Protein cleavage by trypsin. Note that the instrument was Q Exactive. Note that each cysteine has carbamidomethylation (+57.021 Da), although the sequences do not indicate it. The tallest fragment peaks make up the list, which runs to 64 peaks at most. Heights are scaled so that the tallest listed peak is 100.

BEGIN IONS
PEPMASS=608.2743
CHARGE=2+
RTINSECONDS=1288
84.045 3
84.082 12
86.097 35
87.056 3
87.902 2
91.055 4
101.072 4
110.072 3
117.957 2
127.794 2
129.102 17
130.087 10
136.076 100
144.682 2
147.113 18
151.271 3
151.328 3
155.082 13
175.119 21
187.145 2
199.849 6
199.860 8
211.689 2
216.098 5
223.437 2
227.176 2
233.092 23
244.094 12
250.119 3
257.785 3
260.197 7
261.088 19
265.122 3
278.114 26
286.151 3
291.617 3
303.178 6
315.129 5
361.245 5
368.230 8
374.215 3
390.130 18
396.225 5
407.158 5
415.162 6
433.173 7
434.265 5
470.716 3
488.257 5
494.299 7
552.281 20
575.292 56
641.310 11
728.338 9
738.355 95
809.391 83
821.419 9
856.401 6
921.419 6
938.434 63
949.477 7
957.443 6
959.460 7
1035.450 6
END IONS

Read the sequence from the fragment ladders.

The precursor sits at m/z 608.2743 with charge 2+, so the neutral mass is 1214.534 Da.

y ladder, starting at 19.018 for water plus a proton, read from the C-terminus:
y1 175.119: +156.101 = R
y2 303.178: +128.059 = Q
y3 374.215: +71.037 = A
y4 488.257: +114.042 = N
y5 575.292: +87.035 = S
y6 738.355: +163.063 = Y
y7 809.391: +71.036 = A
y8 938.434: +129.043 = E
What remains between the final y ion and the whole peptide (MH+)? 277.11 = perhaps N + Y (order unknown)

The b-ion series, read from the N-terminus, with a start of 1.007 (one proton):
b2 278.114: +277.107 = perhaps N + Y (order unknown)
b3 407.158: +129.044 = E

The steps fix <277.107>EAYSNAQR, where a mass stands for residues that they leave open.

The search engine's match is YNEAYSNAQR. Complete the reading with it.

277.107: YN, 277.106 by calculation
Whole peptide: calculated 1214.532 Da, measured 1214.534.

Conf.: secure
Explained peaks: imm E-H2O at 84.045, imm N at 87.056, imm Q at 101.072, imm Y at 136.076, y1 at 175.119, internal NE-CO at 216.098, internal NE at 244.094, a2 at 250.119, b2-NH3 at 261.088, b2 at 278.114, y2-NH3 at 286.151, y2 at 303.178, internal NEA at 315.129, y3 at 374.215, b3-NH3 at 390.130, b3 at 407.158, y4 at 488.257, y5 at 575.292, y6 at 738.355, y7 at 809.391, y8 at 938.434, y9-NH3 at 1035.450